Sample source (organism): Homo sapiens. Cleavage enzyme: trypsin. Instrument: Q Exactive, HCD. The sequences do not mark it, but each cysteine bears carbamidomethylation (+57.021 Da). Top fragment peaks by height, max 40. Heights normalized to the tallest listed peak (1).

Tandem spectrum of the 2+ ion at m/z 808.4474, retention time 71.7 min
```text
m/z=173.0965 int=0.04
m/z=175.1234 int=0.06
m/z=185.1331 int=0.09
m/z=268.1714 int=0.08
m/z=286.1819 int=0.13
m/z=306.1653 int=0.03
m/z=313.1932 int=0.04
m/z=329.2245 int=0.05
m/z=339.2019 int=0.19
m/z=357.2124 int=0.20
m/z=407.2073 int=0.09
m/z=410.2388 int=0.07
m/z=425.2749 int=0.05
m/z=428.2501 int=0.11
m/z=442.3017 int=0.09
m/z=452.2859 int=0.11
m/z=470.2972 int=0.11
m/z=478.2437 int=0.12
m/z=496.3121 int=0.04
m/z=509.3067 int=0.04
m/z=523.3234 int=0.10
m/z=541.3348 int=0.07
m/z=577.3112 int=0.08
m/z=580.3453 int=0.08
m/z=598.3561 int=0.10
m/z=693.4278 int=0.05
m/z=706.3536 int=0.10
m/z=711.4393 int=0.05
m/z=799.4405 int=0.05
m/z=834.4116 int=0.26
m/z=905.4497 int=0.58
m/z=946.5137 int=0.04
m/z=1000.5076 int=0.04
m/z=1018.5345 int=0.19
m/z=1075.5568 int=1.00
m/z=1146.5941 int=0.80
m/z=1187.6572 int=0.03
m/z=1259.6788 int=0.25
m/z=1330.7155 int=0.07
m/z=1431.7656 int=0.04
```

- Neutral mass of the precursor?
  Take the m/z, subtract 1.00728, multiply what remains by 2, and you get 1614.880 Da.

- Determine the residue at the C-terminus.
  It is arginine (R).

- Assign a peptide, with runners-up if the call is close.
  LATALAGLAQEVATMR - 99%

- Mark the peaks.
  m/z 407.2073: y3
m/z 478.2437: y4
m/z 577.3112: y5
m/z 706.3536: y6
m/z 834.4116: y7
m/z 905.4497: y8
m/z 1018.5345: y9
m/z 1075.5568: y10
m/z 1146.5941: y11
m/z 1259.6788: y12
m/z 1330.7155: y13
m/z 1431.7656: y14
m/z 357.2124: b4
m/z 470.2972: b5
m/z 541.3348: b6
m/z 598.3561: b7
m/z 711.4393: b8
m/z 339.2019: b4-H2O
m/z 452.2859: b5-H2O
m/z 523.3234: b6-H2O
m/z 580.3453: b7-H2O
m/z 693.4278: b8-H2O
m/z 442.3017: a5
m/z 799.4405: prec-H2O(2+)

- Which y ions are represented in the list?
  y3, y4, y5, y6, y7, y8, y9, y10, y11, y12, y13 and y14.

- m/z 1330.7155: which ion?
  The peak at m/z 1330.7155 comes from y13, that is, the last 13 residues (ALAGLAQEVATMR), charge 1+.

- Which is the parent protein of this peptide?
  Protein KRBA1 (KRBA1, A5PL33), residues 817 to 832.

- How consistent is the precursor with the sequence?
  By calculation the m/z is 808.4454, which means an error of +2.4 ppm.